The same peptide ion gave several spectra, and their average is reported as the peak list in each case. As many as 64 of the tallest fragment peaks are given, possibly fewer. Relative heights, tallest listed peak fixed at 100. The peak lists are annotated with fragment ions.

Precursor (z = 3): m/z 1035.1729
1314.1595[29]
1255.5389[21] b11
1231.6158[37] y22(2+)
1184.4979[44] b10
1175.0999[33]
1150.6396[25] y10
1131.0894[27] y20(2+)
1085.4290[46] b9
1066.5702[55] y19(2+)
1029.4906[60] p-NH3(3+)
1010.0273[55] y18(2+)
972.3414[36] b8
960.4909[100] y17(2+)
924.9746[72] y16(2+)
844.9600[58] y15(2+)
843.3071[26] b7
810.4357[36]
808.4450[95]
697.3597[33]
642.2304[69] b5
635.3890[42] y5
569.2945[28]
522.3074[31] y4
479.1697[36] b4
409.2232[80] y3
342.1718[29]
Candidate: SDEFYNSELVAC[+57.0215]PLDNVAETTILLPHR
Certainty: 0.90
Modified residues: carbamidomethylation on C12; Calculated mass: 3102.4968 Da; Bonds covered: 12 of 26; Stretches of unproven order: S1-F4, N6-S7, P13-V17, A18-I22, P25-R27

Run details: Sample source (organism): Zea mays. Acquired with CID fragmentation.